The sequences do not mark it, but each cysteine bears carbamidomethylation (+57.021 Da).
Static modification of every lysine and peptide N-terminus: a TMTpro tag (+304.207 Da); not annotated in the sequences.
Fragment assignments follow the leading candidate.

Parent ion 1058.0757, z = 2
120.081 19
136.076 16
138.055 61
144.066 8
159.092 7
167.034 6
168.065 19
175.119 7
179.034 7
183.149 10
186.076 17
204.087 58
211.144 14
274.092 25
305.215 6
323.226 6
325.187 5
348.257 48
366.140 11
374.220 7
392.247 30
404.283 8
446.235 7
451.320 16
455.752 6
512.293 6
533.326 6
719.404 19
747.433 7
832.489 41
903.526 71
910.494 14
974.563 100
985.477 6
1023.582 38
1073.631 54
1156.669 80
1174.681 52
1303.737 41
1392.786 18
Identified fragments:
b1 +V: 404.283
b2 +E: 533.326
b3 +W: 719.404
b4 +I: 832.489
b5 +A: 903.526
b6 +A: 974.563
b7 +V: 1073.631
b8 +T: 1174.681
b10 +FA: 1392.786
b8-H2O: 1156.669
b9-H2O: 1303.737
F immonium: 120.081
Y immonium: 136.076
W immonium: 159.092
cleaved tag: 305.215
Top hit: VEWIAAVTFAAGTAALGY
Confidence: 99%
Other candidates: -
PTMs: only the fixed ones; Elemental formula: C94[13C]7H152N20[15N]2O27; Precursor error: -0.2 ppm; Explained intensity: 55%; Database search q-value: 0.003; Neutral mass: 2114.137 Da; Specificity: one end was not made by the enzyme; Order taken from the database: F9-A10, A11-Y18

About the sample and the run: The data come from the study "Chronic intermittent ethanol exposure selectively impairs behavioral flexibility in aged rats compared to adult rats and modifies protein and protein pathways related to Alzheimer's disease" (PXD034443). The biological material was derived from Rattus norvegicus. Sample details: material: hippocampus; time: aged (70 weeks old at start); tmt mix: ethanol gavage and water gavage rats; fraction: 4. The digesting enzyme was trypsin. Recorded on Q Exactive HF.